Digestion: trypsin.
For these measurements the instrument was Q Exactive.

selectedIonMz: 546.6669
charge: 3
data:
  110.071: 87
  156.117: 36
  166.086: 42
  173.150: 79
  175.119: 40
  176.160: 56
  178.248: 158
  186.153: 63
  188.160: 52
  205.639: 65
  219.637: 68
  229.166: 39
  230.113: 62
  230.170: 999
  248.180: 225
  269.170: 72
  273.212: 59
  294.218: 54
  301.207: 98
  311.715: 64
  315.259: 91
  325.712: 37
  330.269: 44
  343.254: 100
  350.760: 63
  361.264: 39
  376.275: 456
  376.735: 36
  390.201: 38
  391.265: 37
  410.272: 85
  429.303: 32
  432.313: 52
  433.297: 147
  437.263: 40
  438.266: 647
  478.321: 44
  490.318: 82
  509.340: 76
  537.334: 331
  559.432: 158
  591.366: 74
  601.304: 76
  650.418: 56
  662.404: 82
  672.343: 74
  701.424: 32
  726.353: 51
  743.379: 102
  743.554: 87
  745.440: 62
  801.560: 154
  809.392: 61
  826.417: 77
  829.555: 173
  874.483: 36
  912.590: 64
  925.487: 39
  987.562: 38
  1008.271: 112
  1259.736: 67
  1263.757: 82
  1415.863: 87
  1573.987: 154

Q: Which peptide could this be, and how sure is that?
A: (+229.16)-K(+229.16)LEM(+15.99)ATNK(+229.16) (0.99)

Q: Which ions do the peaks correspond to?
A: 230.170 intact tag, 294.218 b(1)++, 350.760 b(2)++, 376.275 y(1), 490.318 y(2), 559.432 a(1), 591.366 y(3), 662.404 y(4), 745.440 y(5)-CH4SO, 801.560 a(3), 829.555 b(3), 874.483 y(6)-CH4SO, 912.590 b(4)-CH4SO, 987.562 y(7)-CH4SO

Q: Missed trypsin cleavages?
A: 1, after K1.